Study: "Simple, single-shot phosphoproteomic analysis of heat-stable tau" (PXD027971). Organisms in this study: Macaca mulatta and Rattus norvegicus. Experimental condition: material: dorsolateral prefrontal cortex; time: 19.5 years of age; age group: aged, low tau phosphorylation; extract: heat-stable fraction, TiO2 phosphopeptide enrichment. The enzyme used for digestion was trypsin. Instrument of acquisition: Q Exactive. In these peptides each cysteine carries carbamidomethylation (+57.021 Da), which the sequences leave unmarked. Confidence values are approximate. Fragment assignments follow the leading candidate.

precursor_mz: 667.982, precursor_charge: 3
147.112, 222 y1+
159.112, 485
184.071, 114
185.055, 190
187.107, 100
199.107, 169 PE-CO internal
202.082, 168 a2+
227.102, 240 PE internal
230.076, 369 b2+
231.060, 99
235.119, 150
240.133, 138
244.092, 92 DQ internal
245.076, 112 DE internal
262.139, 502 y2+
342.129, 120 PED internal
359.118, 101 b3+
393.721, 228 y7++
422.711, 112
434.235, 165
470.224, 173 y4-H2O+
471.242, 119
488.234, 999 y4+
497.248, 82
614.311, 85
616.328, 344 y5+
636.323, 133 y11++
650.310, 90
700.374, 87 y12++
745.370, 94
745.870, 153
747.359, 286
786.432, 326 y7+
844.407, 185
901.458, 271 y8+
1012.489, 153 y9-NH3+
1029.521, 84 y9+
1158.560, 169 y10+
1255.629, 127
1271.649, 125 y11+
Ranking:
1. NDEDQKIEQDGIKPEDK via the M+1 peak (60%)
2. NDEDQ[Deamidated]KIEQDGIKPEDK (25%)